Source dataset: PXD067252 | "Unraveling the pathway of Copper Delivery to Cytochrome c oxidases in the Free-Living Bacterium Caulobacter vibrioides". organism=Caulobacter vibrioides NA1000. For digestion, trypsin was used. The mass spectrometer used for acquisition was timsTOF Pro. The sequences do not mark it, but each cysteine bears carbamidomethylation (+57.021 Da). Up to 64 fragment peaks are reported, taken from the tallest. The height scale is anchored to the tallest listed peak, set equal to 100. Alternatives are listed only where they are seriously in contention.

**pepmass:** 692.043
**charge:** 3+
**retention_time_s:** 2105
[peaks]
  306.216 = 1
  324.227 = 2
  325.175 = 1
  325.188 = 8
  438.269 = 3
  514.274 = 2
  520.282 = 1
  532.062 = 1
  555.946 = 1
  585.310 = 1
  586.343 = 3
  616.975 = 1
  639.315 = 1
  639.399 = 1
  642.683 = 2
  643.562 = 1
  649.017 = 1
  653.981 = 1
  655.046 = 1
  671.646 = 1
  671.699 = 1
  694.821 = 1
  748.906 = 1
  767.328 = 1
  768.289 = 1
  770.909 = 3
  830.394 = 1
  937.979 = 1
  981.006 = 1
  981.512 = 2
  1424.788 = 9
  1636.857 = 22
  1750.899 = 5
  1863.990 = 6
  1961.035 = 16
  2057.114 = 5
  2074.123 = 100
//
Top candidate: LPLNPN[Deamidated]GRPNSDVLKPWR
ID confidence: moderate, 75%
Precursor neutral mass: 2073.107 Da
Ions assigned:
b3-H2O: 306.216
b3: 324.227
int(PLN): 325.188
b4: 438.269
y4: 586.343
y17^2+: 981.006
y17^2+ 13C: 981.512
y12: 1424.788
y14: 1636.857
y15: 1750.899
y16: 1863.990
y17: 1961.035
parent: 2074.123